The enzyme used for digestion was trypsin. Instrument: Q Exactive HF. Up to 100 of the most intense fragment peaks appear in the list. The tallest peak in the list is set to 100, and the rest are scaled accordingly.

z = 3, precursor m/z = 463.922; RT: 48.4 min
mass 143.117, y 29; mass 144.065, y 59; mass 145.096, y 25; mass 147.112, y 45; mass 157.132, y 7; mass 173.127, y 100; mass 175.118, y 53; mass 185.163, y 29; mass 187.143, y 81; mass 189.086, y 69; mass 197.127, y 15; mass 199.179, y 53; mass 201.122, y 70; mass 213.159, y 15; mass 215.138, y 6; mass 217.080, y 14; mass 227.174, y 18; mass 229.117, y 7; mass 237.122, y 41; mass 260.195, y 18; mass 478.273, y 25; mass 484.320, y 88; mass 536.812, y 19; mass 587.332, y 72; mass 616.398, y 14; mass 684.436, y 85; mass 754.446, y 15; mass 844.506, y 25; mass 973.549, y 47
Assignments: 147.112 = y1, 260.195 = y2, 187.143 = y3++, 616.398 = y5, 844.506 = y7, 973.549 = y8, 536.812 = y9++, 587.332 = y10++, 217.080 = b2, 478.273 = y8-H2O++, 189.086 = a2
Peptide: DTTVEEVN[+0.9840]KILK [probable]
Elemental formula: C60H104N14O23 | Explained intensity: 37% | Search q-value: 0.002 | Neutral mass: 1388.744 Da | Order not fixed by the main ion series: D1-T2, E6-V7, N8-K9